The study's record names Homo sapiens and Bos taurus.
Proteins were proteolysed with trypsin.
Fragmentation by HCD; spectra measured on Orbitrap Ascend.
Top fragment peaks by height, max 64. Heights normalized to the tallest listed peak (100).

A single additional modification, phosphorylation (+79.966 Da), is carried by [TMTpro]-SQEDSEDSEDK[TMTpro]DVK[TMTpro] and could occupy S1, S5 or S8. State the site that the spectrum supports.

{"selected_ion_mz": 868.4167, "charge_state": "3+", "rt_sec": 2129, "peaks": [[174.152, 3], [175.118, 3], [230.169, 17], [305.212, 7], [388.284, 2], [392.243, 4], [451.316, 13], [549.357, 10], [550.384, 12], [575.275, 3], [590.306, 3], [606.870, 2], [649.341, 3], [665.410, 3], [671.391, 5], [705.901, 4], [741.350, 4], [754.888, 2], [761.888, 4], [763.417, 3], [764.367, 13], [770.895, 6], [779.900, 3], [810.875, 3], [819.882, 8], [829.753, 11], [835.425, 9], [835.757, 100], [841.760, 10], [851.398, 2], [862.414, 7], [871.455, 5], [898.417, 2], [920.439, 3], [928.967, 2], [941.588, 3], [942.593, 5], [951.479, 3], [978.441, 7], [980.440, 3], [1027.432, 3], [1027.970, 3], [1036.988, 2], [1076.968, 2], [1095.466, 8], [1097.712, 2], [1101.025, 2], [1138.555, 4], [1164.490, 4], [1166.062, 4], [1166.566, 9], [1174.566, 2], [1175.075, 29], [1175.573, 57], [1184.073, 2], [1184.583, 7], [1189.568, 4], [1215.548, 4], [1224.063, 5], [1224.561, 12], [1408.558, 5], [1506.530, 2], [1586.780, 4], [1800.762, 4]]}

Compatible with y7 2+ at 754.888, b6 at 980.440 and b7 at 1095.466: S8. Not compatible: S5. The ions b1 at 392.243, b4 at 764.367 and b7 at 1095.466 fit S8 and not S1. The site is S8, and the peptide is written [TMTpro]-SQEDSEDS[Phospho]EDK[TMTpro]DVK[TMTpro].

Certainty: 99%
Peaks accounted for:
parent-H3PO4 3+ 835.757
b4 764.367
y1 451.316
y2 550.384
y4 2+ 549.357
b7 1095.466
b12-H3PO4 2+ 978.441
parent-H2O 3+ 862.414
intact tag 305.212
b10-H3PO4 1408.558
y10-H3PO4 2+ 871.455
y6 2+ 671.391
y7-H3PO4 2+ 705.901
b1 392.243
b8-H3PO4 1164.490
b12 2+ 1027.432
b6 980.440
b3 649.341
y10 2+ 920.439
b13-H3PO4 2+ 1027.970
y8-H3PO4 2+ 763.417
y3 665.410
y7 2+ 754.888
y4 1097.712
b13 2+ 1076.968
y5 2+ 606.870
b10 1506.530
b5 851.398
y11-H3PO4 2+ 928.967